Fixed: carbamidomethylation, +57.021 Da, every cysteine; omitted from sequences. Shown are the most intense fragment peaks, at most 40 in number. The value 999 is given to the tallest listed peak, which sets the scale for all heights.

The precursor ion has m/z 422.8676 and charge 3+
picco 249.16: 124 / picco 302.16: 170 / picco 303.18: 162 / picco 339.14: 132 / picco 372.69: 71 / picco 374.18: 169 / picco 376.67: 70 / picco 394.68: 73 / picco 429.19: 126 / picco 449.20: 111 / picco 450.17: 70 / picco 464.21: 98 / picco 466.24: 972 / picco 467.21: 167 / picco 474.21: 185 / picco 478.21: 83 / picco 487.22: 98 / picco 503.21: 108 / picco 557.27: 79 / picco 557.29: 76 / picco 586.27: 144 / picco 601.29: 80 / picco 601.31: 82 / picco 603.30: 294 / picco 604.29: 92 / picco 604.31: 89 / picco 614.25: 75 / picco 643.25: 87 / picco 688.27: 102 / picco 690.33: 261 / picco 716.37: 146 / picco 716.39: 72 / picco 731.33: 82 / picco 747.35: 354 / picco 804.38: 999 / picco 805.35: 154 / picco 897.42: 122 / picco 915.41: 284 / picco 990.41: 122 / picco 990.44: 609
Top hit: LYGEGGSHYQR
Confidence: very strong
Could also be: -
Mods: none; Elemental formula: C55H79N17O18; Monoisotopic mass: 1265.5789 Da; Mass error: +1.6 ppm; Intensity explained: 67%; Bonds covered: 8 of 10; Protein match: 2'-deoxycytidine 5'-triphosphate deaminase (CCNA_02320, A0A0H3C8S3); Protein positions: 318-328; Species: Caulobacter vibrioides; Order taken from the database: L1-Y2, Q10-R11
Assigned peaks: y7 = 804.38, y3 = 466.24, y9 = 990.44, y6 = 747.35, y4 = 603.30, y8-H2O = 915.41, y5 = 690.33, y4++ = 302.16, y6++ = 374.18, y8++ = 467.21, y2 = 303.18, y4-NH3 = 586.27, internal GGSH = 339.14, a2 = 249.16, y9-NH3++ = 487.22

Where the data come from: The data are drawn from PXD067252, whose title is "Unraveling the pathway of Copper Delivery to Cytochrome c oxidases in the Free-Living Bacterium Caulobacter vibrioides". In terms of species, the sample is from Caulobacter vibrioides NA1000. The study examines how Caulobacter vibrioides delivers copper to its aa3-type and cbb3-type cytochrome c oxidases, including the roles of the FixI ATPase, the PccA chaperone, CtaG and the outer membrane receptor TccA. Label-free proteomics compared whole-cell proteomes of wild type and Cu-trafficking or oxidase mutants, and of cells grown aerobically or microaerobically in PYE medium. Sample details: strain: NA1000; material: whole cells. Proteolysis was carried out with trypsin. Data were collected on timsTOF Pro.